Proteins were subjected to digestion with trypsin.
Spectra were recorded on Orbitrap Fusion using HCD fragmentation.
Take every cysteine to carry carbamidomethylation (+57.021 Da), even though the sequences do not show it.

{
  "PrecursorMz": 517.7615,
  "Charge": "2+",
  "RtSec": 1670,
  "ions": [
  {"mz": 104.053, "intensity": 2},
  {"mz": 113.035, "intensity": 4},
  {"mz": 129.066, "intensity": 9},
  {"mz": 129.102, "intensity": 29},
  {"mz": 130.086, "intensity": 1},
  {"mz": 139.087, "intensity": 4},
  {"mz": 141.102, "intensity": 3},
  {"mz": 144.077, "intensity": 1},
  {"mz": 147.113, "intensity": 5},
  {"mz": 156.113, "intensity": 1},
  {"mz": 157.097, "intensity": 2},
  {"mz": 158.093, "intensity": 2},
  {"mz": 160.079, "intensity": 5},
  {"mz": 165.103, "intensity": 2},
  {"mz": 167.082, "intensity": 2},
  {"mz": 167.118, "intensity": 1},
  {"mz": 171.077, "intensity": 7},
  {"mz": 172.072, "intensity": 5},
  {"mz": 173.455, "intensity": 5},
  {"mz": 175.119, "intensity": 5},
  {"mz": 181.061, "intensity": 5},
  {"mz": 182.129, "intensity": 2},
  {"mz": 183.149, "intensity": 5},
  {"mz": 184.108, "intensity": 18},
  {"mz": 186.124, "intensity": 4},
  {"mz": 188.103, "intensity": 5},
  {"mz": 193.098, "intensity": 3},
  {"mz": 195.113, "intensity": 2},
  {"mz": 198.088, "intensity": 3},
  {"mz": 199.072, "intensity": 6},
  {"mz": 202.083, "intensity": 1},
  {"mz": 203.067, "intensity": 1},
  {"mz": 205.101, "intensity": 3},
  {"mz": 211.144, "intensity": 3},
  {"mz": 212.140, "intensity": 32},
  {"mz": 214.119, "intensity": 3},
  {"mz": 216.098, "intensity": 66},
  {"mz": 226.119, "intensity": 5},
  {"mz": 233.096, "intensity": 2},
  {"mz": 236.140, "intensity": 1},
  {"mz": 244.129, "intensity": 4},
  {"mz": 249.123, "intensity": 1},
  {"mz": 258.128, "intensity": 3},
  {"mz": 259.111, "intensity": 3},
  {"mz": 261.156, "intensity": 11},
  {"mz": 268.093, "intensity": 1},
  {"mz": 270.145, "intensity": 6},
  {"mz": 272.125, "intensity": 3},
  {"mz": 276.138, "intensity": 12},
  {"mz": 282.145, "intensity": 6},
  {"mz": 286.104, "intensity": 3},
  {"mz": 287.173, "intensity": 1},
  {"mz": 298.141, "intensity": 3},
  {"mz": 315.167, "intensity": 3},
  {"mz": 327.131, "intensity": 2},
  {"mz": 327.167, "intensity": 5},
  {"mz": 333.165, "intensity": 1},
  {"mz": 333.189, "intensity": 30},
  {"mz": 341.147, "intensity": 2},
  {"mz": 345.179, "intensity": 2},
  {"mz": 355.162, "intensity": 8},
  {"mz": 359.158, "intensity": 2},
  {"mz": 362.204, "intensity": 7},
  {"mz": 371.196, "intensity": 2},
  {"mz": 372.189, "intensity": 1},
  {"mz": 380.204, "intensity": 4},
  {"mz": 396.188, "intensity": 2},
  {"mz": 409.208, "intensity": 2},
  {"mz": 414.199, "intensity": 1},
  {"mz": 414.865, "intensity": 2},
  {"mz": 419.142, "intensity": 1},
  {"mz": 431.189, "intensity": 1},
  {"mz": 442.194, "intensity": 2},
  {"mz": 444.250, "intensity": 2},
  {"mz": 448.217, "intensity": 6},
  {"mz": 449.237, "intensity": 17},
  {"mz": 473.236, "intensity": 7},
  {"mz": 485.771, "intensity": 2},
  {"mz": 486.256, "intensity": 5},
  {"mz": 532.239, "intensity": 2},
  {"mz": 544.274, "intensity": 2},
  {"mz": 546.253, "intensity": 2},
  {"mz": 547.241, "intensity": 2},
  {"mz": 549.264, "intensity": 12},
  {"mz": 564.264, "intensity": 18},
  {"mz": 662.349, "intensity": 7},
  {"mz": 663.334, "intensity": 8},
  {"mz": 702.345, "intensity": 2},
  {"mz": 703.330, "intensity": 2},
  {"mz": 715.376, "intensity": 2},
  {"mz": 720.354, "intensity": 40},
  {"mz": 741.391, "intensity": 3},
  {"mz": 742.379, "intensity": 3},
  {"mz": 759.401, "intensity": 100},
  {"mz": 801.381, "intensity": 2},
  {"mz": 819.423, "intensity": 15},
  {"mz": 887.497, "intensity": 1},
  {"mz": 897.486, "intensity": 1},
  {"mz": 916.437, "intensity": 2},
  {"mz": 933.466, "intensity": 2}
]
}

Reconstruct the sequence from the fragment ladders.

A precursor at m/z 517.7615 with charge 2+ means a neutral mass of 1033.508 Da.

Reading the y ions from the C-terminus, with water plus a proton (19.018) as the start:
y1 147.113: +128.095 = K
y2 261.156: +114.043 = N
y3 362.204: +101.048 = T
y4 449.237: +87.033 = S
y5 564.264: +115.027 = D
y6 663.334: +99.070 = V
y7 720.354: +57.020 = G
y8 819.423: +99.069 = V
y9 933.466: +114.043 = N
How far from the last y ion to MH+? 101.05 = T

Start at 1.007 (a proton) and follow the b series from the N-terminus:
b2 216.098: +215.091 = a gap (could be N + T, or Q + S, in either order)
b3 315.167: +99.069 = V
b4 372.189: +57.022 = G

Calculated mass 1033.504 Da; matched peptide TNVGVDSTNK.

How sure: high, 99%
Interpreted peaks:
- y1-H2O, 129.10
- y1-NH3, 130.09
- y1, 147.11
- a2, 188.10
- b2-H2O, 198.09
- b2-NH3, 199.07
- b2, 216.10
- y2-NH3, 244.13
- y2, 261.16
- internal GVD, 272.13
- a3, 287.17
- b3-NH3, 298.14
- b3, 315.17
- y3-NH3, 345.18
- b4-NH3, 355.16
- internal GVDS, 359.16
- y3, 362.20
- internal VGVD, 371.20
- b4, 372.19
- y4, 449.24
- y5-H2O, 546.25
- y5-NH3, 547.24
- y5, 564.26
- y6, 663.33
- y7-H2O, 702.35
- y7-NH3, 703.33
- y7, 720.35
- y8, 819.42
- y9-NH3, 916.44
- y9, 933.47